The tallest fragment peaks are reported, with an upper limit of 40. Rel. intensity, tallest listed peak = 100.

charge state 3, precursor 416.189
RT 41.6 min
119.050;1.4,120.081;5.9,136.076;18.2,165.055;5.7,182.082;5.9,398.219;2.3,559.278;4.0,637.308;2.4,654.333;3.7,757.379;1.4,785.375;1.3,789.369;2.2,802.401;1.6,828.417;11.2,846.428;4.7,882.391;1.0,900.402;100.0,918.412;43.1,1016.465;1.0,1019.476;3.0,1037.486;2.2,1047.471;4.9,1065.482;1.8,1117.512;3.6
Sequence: ETERRMDFY - confident, 99%
Mods: none | Formula: C53H79N15O18S | Calculated monoisotopic mass: 1245.5448 Da | Share of listed intensity explained: 84% | Bonds covered: 4 of 8 | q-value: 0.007 | Protein match: Maturin (MTURN, Q8N3F0) | Measured neutral mass: 1245.545 Da | Residues whose order the peaks leave open: E3-D7
Peak annotations:
119.050;1.4 <?>,120.081;5.9 <imm(F)>,136.076;18.2 <imm(Y)>,165.055;5.7 <?>,182.082;5.9 <y1>,398.219;2.3 <?>,559.278;4.0 <internal RRMD>,637.308;2.4 <?>,654.333;3.7 <b5-H2O>,757.379;1.4 <?>,785.375;1.3 <b6-H2O>,789.369;2.2 <?>,802.401;1.6 <?>,828.417;11.2 <?>,846.428;4.7 <?>,882.391;1.0 <?>,900.402;100.0 <b7-H2O>,918.412;43.1 <b7>,1016.465;1.0 <y7>,1019.476;3.0 <?>,1037.486;2.2 <a8>,1047.471;4.9 <b8-H2O>,1065.482;1.8 <b8>,1117.512;3.6 <y8>

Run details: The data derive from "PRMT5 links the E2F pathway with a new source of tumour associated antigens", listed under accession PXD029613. Species sampled: Homo sapiens. Recorded for this sample: strain: HCT116; material: colon cancer cells. Protease: none. Analysis was carried out on Orbitrap Fusion Lumos.